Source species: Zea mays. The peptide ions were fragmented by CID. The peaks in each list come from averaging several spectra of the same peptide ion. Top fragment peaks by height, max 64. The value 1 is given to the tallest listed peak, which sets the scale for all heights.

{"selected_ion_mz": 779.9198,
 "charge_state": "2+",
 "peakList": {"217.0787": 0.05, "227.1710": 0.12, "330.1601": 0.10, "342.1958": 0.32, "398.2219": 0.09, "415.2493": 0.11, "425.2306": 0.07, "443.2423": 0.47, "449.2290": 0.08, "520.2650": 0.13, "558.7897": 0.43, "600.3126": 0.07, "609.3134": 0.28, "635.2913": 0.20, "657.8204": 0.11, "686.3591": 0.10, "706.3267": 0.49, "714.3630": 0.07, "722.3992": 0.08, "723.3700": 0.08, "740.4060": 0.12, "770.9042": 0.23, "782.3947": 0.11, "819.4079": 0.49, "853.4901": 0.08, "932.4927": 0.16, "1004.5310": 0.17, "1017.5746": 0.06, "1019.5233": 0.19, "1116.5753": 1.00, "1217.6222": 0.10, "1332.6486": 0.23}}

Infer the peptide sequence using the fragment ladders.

Precursor m/z 779.9198, charge 2+, neutral mass 1557.825 Da.

The y ladder begins at 19.018 (water plus a proton) and is read from the C-terminus:
y 449.2290: +430.2112 = a gap of unknown composition
y 520.2650: +71.0360 = A
y 635.2913: +115.0263 = D
y 706.3267: +71.0354 = A
y 819.4079: +113.0812 = L/I
y 932.4927: +113.0848 = L/I
y 1019.5233: +87.0306 = S
y 1116.5753: +97.0520 = P
y 1217.6222: +101.0469 = T
y 1332.6486: +115.0264 = D
Subtracting the last y ion from MH+: 226.18 = tentatively L/I + L/I

The b ions, taken from the N-terminus, build up from a proton (1.007):
b2 227.1710: +226.1637 = tentatively L/I + L/I
b3 342.1958: +115.0248 = D
b4 443.2423: +101.0465 = T
b 740.4060: +297.1637 = a gap of unknown composition
b 853.4901: +113.0841 = L/I

Result: {226.1637}DTPSLLADA{430.2112}, incomplete where a mass is shown. I and L are not distinguished.

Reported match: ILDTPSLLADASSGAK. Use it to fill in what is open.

- IL: calculated 226.168, observed 226.1637
- SSGAK: calculated 430.218, observed 430.2112
Its calculated mass is 1557.825 Da, and the precursor gives 1557.825.

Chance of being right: 99%
Identified fragments:
1116.58: y_12
706.33: y_8
819.41: y_9
443.24: b_4
558.79: y_12++
342.20: b_3
609.31: y_13++
770.90: parent-H2O++
1332.65: y_14
635.29: y_7
1019.52: y_11
932.49: y_10
520.27: y_6
227.17: b_2
740.41: b_7
415.25: a_4
657.82: y_14-H2O++
330.16: int LDT
1217.62: y_13
723.37: y_15++
853.49: b_8
722.40: b_7-H2O
449.23: y_5
600.31: y_13-H2O++
425.23: b_4-H2O
714.36: y_15-H2O++
217.08: int DT